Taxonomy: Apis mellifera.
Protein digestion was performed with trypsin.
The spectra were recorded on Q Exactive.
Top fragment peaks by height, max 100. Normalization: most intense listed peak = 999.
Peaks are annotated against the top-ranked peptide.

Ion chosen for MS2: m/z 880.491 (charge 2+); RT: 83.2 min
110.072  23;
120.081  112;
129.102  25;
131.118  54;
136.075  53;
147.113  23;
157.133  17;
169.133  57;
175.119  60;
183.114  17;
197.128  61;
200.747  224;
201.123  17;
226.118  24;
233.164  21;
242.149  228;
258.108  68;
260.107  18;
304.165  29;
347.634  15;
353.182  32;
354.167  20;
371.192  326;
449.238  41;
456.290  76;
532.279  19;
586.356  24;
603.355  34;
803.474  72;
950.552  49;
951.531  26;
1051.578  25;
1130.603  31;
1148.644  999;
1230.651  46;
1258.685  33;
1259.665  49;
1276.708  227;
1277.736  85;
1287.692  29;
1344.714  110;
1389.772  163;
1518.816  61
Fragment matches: 175.119 y1 +R; 456.290 y4 +PAL; 603.355 y5 +F; 803.474 y7 +TV; 950.552 y8 +F; 1051.578 y9 +T; 1148.644 y10 +P; 1276.708 y11 +Q; 1389.772 y12 +I; 1518.816 y13 +E; 242.149 b2 +IQ; 371.192 b3 +E; 1258.685 y11-H2O; 1259.665 y11-NH3; 353.182 b3-H2O; 354.167 b3-NH3; 183.114 internal-TV-H2O; 201.123 internal-TV; 226.118 internal-QP; 258.108 internal-QE; 449.238 internal-TFTV; 120.081 Imm-F
Candidates, best first:
- IQEIQPTFTVFPALR	high
Chemical formula: C83H130N20O22
Calculated monoisotopic mass: 1758.9669 Da
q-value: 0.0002
Protein: UDP-glucuronosyltransferase 2B19 (100577140, A0A7M7GAH4)
Protein's organism: Apis mellifera